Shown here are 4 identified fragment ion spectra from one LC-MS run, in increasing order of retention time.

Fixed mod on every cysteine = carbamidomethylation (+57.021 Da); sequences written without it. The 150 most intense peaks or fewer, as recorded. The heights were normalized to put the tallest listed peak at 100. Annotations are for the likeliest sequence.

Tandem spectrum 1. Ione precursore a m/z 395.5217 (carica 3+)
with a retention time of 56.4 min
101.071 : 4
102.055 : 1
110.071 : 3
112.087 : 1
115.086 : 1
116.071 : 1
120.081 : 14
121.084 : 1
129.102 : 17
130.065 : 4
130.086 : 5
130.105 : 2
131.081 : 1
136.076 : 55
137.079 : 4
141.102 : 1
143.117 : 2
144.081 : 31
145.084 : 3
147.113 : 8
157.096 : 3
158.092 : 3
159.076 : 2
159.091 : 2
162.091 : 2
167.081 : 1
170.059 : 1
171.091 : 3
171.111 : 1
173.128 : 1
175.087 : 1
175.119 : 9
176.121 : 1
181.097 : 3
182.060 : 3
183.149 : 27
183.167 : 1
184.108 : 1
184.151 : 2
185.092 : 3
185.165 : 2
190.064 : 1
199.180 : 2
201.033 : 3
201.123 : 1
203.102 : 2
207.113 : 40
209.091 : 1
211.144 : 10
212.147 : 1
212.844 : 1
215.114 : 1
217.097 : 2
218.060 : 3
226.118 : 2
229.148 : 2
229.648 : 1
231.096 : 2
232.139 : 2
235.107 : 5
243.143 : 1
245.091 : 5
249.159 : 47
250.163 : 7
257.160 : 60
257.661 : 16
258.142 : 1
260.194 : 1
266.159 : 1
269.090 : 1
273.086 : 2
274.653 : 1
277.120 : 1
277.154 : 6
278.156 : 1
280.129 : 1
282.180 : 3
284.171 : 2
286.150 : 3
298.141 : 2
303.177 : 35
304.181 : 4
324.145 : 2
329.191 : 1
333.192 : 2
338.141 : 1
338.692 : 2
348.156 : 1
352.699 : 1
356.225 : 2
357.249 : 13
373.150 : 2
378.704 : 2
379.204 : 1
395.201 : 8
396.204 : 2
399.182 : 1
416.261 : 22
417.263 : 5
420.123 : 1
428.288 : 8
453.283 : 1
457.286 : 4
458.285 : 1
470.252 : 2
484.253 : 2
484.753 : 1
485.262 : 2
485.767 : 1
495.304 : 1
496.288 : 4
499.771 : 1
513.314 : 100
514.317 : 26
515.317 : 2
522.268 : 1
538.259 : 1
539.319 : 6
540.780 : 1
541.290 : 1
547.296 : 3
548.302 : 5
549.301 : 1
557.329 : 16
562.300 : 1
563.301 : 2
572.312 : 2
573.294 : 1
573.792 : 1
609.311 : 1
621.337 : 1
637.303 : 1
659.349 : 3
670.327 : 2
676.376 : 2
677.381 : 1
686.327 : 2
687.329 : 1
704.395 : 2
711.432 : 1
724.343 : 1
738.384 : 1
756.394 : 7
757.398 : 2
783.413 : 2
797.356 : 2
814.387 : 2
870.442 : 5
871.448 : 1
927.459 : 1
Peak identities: Imm-E = 102.055, Imm-H = 110.071, y1-H2O = 129.102, y1-NH3 = 130.086, y1-H2O isotope = 130.105, y1 = 147.113, Imm-W = 159.091, a2 = 190.064, b2 = 218.060, y2 = 333.192, y3 = 470.252, y8^2 = 484.253, y8^2 isotope = 484.753, y5 = 670.327, y6 = 783.413, y7 = 870.442, y7 isotope = 871.448
Match: GCPSLAEHWK (strong)
Precursor error: -1.0 ppm
Share of listed intensity explained: 7%
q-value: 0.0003

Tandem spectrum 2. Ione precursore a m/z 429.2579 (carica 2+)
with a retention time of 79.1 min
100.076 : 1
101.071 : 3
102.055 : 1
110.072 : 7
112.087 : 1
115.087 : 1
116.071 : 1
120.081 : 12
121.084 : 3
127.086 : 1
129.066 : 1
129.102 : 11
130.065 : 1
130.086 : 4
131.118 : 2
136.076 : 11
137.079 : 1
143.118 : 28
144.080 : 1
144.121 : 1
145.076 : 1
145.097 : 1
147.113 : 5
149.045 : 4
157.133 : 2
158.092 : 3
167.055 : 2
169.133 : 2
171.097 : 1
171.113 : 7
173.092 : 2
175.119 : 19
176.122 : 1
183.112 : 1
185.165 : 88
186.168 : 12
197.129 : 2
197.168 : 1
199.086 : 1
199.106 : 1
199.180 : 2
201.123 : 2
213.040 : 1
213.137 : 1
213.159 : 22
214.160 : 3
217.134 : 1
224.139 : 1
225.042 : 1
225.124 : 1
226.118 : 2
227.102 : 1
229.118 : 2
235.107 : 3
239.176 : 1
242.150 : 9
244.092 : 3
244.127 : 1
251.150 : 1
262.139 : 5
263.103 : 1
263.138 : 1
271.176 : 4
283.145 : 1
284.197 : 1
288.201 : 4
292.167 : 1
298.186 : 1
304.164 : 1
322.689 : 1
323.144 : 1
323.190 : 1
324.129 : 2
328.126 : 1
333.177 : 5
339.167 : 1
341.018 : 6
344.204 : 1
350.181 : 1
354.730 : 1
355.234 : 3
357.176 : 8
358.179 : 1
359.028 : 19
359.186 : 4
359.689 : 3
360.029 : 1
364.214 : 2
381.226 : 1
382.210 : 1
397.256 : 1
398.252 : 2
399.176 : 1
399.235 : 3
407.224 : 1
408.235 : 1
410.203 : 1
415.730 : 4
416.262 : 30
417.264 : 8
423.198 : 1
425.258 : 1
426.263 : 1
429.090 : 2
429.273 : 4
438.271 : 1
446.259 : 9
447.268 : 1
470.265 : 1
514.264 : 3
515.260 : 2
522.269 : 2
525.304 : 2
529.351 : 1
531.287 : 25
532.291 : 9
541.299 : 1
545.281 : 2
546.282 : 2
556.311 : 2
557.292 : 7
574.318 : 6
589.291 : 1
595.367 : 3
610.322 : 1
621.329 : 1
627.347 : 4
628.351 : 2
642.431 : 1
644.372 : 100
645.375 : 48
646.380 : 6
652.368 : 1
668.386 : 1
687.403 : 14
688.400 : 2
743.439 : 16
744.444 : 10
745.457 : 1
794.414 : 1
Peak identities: Imm-Q = 101.071, y1-H2O = 129.102, y1-NH3 = 130.086, a2 = 143.118, a2 isotope = 144.121, y1 = 147.113, b2 = 171.113, y2-H2O = 244.127, y2 = 262.139, b3 = 284.197, y3 = 333.177, y6^2 = 344.204, y4 = 446.259, y5-H2O = 556.311, y5-NH3 = 557.292, y5 = 574.318, y6 = 687.403
Match: GLLQLADK (very strong)
Precursor error: -0.7 ppm
Share of listed intensity explained: 15%
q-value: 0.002

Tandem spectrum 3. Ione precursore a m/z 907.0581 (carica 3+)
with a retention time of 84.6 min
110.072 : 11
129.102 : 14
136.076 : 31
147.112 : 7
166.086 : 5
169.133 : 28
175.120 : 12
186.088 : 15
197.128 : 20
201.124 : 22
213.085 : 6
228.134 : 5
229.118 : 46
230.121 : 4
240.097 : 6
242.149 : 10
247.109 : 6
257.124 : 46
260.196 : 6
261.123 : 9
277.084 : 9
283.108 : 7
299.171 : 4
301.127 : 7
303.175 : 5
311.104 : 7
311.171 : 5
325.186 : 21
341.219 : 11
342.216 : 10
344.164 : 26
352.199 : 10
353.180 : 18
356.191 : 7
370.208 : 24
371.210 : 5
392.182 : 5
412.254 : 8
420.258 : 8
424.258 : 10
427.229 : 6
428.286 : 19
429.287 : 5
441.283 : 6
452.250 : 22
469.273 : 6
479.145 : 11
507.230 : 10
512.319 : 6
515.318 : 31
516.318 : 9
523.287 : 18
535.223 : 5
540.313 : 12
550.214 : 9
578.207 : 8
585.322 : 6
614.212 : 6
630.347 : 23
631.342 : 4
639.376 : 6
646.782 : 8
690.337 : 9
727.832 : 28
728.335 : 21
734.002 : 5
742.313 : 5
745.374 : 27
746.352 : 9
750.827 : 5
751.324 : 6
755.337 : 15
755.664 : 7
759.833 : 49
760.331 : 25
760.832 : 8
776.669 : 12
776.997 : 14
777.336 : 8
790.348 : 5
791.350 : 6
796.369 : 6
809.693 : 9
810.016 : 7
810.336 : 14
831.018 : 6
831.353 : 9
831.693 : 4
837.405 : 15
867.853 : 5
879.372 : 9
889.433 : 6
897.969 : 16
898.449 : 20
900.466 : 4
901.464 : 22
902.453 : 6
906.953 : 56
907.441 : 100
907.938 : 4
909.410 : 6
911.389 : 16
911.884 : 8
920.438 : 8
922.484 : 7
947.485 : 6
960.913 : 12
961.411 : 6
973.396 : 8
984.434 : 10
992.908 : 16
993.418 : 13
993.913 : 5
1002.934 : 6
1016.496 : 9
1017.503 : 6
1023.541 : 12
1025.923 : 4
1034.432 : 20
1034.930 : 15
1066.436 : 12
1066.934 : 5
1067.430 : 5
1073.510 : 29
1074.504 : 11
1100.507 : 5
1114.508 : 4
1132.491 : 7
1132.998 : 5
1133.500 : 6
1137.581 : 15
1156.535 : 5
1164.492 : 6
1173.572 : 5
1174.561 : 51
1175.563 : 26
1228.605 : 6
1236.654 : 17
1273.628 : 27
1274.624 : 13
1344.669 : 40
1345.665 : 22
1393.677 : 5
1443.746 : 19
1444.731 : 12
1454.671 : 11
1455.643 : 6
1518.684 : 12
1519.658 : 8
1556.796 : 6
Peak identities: Imm-H = 110.072, Imm-Y = 136.076, y1 = 175.120, a2 = 201.124, b2 = 229.118, b2 isotope = 230.121, y2 = 303.175, b3 = 392.182, y10^2 = 646.782, y5 = 690.337, y12-CH4SO^2 = 727.832, y12-CH4SO^2 isotope = 728.335, y12-H2O^2 = 750.827, y12-NH3^2 = 751.324, y12^2 = 759.833, y12^2 isotope = 760.331, y12^2 2nd isotope = 760.832, y19^3 = 776.669, y19^3 isotope = 776.997, y19^3 2nd isotope = 777.336, y20^3 = 831.018, y20^3 isotope = 831.353, y20^3 2nd isotope = 831.693, y6 = 837.405, y14^2 = 867.853, y15^2 = 911.389, y15^2 isotope = 911.884, y7-CH4SO = 920.438, y16-CH4SO^2 = 960.913, y16-CH4SO^2 isotope = 961.411, y7 = 984.434, y16^2 = 992.908, y16^2 isotope = 993.418, y16^2 2nd isotope = 993.913, y17-CH4SO^2 = 1034.432, y17-CH4SO^2 isotope = 1034.930, y17^2 = 1066.436, y17^2 isotope = 1066.934, y17^2 2nd isotope = 1067.430, y19-CH4SO^2 = 1132.491, y19-CH4SO^2 isotope = 1132.998, y19-CH4SO^2 2nd isotope = 1133.500, y19^2 = 1164.492, y12 = 1518.684
Match: VEYPVM(+15.99)YSTDPENGHM(+15.99)FNCIQR (very strong)
Precursor error: +0.4 ppm
Share of listed intensity explained: 29%
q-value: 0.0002

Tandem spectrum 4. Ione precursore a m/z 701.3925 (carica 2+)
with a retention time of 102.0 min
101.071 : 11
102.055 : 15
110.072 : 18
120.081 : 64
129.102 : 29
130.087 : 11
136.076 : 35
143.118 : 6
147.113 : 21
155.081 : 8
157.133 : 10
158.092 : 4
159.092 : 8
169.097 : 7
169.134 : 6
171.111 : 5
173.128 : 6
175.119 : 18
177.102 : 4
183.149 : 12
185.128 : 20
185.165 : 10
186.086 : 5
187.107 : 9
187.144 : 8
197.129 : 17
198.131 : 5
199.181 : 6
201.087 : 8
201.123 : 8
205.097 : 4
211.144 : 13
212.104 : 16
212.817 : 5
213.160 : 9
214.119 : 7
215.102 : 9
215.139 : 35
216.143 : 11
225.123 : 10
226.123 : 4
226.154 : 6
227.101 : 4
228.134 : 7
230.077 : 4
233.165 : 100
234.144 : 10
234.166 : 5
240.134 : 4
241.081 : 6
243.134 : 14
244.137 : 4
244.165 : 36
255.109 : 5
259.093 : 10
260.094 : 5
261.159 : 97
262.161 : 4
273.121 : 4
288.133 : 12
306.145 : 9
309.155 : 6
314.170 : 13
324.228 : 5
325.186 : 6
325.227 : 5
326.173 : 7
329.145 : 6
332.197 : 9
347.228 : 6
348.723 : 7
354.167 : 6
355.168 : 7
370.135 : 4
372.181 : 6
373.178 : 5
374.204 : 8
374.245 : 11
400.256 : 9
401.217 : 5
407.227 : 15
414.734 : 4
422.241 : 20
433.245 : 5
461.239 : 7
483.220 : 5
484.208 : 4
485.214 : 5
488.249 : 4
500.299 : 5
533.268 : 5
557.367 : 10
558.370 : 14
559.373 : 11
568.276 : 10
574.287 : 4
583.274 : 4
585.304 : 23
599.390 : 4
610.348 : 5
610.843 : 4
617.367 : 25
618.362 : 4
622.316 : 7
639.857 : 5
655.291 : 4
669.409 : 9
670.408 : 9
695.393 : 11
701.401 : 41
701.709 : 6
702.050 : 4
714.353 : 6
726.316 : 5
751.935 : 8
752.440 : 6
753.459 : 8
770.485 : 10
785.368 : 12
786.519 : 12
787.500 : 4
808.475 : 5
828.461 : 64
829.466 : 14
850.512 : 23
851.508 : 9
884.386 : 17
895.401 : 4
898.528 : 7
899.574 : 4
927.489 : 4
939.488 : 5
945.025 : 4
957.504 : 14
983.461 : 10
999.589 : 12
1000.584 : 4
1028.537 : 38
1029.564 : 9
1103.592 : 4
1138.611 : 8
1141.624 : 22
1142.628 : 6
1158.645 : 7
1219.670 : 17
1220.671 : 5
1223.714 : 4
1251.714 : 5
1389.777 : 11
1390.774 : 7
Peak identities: Imm-E = 102.055, Imm-F = 120.081, y1-H2O = 129.102, y1-NH3 = 130.087, Imm-Y = 136.076, y1 = 147.113, y2-H2O = 226.154, a2 = 233.165, a2 isotope = 234.166, y2 = 244.165, b2 = 261.159, b2 isotope = 262.161, int. PNP = 309.155, int. IAE = 314.170, int. NPL = 325.186, int. FIA = 332.197, int. PLY = 374.204, b3 = 374.245, y3 = 407.227, y7^2 = 414.734, int. PNPL = 422.241, int. FIAE = 461.239, int. NPLY = 488.249, int. PNPLY = 585.304, y5 = 617.367, y7 = 828.461, y7 isotope = 829.466, y8-H2O = 939.488, y8 = 957.504, y9 = 1028.537, y10 = 1141.624, y10 isotope = 1142.628
Match: IFIAEPNPLYPK (very strong)
Precursor error: +0.0 ppm
Share of listed intensity explained: 43%
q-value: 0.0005

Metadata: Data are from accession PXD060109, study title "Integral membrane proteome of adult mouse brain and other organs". This sample is of Mus musculus origin. Conditions of this sample: genotype: wild type; material: intestine; extract: integral membrane fraction (carbonate-extracted); time: adult. The proteins underwent trypsin digestion.